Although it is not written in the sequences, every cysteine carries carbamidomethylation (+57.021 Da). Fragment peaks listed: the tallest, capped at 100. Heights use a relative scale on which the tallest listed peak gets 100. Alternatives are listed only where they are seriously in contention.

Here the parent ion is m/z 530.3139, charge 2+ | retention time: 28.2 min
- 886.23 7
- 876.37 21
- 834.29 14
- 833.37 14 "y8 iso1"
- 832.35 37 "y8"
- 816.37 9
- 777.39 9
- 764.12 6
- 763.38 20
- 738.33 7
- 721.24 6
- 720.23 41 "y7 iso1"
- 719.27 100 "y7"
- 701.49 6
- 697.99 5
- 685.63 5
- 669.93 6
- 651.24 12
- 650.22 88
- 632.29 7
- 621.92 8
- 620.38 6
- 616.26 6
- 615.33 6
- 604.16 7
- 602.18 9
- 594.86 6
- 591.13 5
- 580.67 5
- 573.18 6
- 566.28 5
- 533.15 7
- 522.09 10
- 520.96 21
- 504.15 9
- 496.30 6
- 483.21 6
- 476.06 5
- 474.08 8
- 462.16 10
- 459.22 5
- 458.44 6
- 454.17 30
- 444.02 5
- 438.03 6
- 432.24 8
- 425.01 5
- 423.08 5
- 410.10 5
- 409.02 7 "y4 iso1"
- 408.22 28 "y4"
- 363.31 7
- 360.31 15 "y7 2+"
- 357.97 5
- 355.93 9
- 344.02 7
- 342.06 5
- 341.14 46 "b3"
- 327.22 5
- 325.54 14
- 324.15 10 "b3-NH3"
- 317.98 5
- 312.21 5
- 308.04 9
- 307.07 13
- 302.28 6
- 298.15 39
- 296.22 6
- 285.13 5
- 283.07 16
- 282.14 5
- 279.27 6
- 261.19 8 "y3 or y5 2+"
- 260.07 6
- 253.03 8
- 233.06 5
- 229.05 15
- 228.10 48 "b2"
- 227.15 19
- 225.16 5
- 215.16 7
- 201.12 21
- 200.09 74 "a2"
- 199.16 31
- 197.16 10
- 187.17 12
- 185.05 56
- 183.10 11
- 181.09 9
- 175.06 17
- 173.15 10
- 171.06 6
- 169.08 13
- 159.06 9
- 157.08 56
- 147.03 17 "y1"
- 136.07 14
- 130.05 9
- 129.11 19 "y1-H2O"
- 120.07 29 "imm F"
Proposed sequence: NLLPTIFGGK [99%]
Modified residues: none
Precursor mass error: +0.8 ppm
Intensity explained: 34%
Cleavages seen: 4 of 9
Taxon: Drosophila melanogaster
Measured neutral mass: 1058.613 Da
Residues whose order the peaks leave open: N1-L2, P4-I6, F7-G9

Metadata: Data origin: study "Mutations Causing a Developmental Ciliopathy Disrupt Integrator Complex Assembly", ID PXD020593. Organisms in this study: Drosophila melanogaster and Homo sapiens. Proteolysis was carried out with trypsin. Mass spectrometer: Orbitrap Fusion. Fragment m/z values are accurate only to about 0.5.